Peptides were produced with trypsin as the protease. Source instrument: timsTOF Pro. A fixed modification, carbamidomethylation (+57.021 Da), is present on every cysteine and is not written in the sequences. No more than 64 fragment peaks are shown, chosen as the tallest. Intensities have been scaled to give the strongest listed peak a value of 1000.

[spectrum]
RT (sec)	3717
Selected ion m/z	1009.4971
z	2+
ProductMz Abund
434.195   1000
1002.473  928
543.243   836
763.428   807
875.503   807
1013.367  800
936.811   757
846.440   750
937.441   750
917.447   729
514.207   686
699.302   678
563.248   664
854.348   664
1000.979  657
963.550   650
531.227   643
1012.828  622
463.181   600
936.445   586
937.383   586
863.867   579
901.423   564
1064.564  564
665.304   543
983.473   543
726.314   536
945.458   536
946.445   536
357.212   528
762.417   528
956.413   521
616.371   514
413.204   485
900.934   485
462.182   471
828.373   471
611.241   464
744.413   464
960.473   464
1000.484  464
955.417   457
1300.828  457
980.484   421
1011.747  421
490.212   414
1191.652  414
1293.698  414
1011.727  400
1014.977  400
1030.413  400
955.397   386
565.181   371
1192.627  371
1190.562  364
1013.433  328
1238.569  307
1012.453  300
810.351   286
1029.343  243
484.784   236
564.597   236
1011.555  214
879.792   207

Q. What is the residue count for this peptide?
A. Peptide length = 18 residues.

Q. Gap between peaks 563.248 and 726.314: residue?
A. Measured gap 163.066 versus residue mass 163.063: a match to tyrosine (Y).

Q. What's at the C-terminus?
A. It is lysine (K).

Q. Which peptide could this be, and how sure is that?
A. PSGGYTYTQTSIFLFHAK
Probability correct: 0.99

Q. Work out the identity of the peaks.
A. {"563.248": "b6", "726.314": "b7", "762.417": "y6", "875.503": "y7", "900.934": "b16++", "917.447": "y16++", "936.445": "b17++", "955.417": "b9", "956.413": "b9 M+1", "1000.484": "parent-H2O++", "1000.979": "parent-NH3++", "1191.652": "y10", "1238.569": "b12-H2O"}